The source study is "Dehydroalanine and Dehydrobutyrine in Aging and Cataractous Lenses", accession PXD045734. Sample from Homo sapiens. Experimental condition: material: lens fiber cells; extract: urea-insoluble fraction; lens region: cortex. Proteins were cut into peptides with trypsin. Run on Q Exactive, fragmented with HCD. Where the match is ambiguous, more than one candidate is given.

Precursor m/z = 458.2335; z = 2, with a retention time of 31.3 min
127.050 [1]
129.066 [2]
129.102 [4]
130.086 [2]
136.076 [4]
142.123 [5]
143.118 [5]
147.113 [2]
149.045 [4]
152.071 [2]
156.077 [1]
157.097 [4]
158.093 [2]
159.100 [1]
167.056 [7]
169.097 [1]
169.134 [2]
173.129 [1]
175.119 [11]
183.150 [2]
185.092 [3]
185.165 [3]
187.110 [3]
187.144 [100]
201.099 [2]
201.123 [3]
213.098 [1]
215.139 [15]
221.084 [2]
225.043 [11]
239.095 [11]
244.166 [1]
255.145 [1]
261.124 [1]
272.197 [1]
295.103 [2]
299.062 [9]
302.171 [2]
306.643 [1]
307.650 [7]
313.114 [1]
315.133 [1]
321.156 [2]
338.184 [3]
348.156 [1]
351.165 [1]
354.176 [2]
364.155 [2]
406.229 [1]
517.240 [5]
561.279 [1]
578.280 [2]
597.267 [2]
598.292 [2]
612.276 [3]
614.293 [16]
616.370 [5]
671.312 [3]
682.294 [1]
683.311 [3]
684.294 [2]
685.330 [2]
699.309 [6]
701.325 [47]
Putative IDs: {"TLSEYFR": 0.30, "anything else": 0.70}
Precursor neutral mass: 914.452 Da
Fragment ions:
127.050 [1] = ?
129.066 [2] = ?
129.102 [4] = ?
130.086 [2] = ?
136.076 [4] = imm Y
142.123 [5] = ?
143.118 [5] = ?
147.113 [2] = ?
149.045 [4] = ?
152.071 [2] = ?
156.077 [1] = ?
157.097 [4] = ?
158.093 [2] = y1-NH3
159.100 [1] = ?
167.056 [7] = ?
169.097 [1] = ?
169.134 [2] = ?
173.129 [1] = int(LS-CO)
175.119 [11] = y1
183.150 [2] = ?
185.092 [3] = ?
185.165 [3] = ?
187.110 [3] = ?
187.144 [100] = a2
201.099 [2] = ?
201.123 [3] = int(LS)
213.098 [1] = ?
215.139 [15] = b2
221.084 [2] = ?
225.043 [11] = ?
239.095 [11] = ?
244.166 [1] = ?
255.145 [1] = ?
261.124 [1] = ?
272.197 [1] = ?
295.103 [2] = ?
299.062 [9] = ?
302.171 [2] = b3
306.643 [1] = ?
307.650 [7] = y4^2+
313.114 [1] = ?
315.133 [1] = ?
321.156 [2] = ?
338.184 [3] = ?
348.156 [1] = ?
351.165 [1] = y5^2+
354.176 [2] = ?
364.155 [2] = ?
406.229 [1] = ?
517.240 [5] = ?
561.279 [1] = ?
578.280 [2] = ?
597.267 [2] = y4-NH3
598.292 [2] = ?
612.276 [3] = ?
614.293 [16] = y4
616.370 [5] = ?
671.312 [3] = ?
682.294 [1] = ?
683.311 [3] = y5-H2O
684.294 [2] = y5-NH3
685.330 [2] = ?
699.309 [6] = ?
701.325 [47] = y5